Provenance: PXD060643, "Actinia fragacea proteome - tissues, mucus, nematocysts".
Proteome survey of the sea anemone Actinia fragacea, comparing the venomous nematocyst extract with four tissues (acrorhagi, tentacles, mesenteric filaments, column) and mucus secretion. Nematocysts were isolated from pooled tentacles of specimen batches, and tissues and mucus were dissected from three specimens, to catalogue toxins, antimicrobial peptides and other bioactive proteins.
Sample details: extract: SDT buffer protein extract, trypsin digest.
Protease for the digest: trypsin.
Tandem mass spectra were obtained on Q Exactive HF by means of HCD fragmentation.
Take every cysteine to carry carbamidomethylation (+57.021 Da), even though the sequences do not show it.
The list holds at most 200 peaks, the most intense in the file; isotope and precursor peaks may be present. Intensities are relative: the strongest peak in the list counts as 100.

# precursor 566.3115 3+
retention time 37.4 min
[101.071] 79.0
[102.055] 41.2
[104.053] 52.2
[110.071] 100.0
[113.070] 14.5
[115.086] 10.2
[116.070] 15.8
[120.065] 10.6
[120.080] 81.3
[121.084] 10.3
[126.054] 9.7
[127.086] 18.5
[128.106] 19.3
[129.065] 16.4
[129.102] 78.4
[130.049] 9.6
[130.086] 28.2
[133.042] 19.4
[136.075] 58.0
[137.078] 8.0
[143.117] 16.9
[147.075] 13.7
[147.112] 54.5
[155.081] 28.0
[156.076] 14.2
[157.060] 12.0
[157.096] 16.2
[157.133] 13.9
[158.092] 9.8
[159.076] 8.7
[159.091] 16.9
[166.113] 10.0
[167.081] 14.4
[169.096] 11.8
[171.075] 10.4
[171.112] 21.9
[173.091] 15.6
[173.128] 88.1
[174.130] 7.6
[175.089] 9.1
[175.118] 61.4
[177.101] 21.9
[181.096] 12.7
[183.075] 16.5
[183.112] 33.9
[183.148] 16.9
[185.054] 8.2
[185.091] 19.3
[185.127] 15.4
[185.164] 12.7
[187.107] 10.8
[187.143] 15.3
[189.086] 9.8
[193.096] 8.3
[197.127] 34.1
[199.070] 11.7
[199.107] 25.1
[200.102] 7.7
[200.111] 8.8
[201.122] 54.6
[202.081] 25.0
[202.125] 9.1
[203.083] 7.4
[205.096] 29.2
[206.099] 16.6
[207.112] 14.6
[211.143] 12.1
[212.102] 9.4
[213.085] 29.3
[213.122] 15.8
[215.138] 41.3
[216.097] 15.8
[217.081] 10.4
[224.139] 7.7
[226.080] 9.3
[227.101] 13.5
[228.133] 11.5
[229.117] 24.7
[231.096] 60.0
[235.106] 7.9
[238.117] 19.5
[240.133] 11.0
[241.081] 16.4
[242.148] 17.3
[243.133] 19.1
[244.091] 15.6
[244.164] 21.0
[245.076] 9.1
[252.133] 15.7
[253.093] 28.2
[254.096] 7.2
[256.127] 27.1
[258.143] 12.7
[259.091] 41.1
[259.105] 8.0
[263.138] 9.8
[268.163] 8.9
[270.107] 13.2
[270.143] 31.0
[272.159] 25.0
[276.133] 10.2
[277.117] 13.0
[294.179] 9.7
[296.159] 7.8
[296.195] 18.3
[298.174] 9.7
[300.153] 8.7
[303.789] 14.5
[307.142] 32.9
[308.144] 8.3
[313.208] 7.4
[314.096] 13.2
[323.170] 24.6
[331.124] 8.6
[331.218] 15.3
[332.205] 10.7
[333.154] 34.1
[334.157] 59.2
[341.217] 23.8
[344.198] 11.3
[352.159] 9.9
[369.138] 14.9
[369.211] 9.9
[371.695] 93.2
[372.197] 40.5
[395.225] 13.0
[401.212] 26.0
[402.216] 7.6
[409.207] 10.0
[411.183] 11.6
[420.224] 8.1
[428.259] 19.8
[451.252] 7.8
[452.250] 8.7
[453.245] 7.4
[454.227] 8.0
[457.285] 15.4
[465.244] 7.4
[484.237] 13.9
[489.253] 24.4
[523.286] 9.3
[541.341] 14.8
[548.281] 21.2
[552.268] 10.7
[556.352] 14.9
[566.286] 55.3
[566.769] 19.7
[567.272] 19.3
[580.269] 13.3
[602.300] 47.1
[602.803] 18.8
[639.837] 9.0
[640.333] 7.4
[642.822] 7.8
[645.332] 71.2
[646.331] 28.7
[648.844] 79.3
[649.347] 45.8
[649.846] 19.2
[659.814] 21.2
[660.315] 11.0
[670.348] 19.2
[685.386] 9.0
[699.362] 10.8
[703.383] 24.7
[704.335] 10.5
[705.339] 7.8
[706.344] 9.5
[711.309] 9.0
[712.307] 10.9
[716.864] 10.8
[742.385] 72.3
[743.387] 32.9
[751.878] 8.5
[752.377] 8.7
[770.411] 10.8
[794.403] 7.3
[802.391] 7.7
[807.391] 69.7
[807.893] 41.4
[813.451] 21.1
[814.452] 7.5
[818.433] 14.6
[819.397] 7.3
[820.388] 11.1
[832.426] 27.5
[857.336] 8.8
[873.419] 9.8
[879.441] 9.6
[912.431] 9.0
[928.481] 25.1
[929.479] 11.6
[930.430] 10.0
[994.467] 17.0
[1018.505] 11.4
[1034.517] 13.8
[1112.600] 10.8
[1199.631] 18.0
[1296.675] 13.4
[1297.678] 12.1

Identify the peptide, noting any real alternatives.
VTSLPSALDQEVGRPK (prob. 99%)

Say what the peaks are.
101.071 -> Imm-Q, 102.055 -> Imm-E, 129.102 -> y1-H2O, 130.086 -> y1-NH3, 147.112 -> y1, 173.128 -> a2, 174.130 -> a2 M+1, 183.112 -> b2-H2O, 201.122 -> b2, 202.125 -> b2 M+1, 244.164 -> y2, 270.143 -> b3-H2O, 457.285 -> y4, 556.352 -> y5, 639.837 -> y12-H2O^2, 640.333 -> y12-H2O^2 M+1, 648.844 -> y12^2, 649.347 -> y12^2 M+1, 649.846 -> y12^2 M+2, 813.451 -> y7, 814.452 -> y7 M+1, 928.481 -> y8, 929.479 -> y8 M+1, 1112.600 -> y10, 1199.631 -> y11, 1296.675 -> y12, 1297.678 -> y12 M+1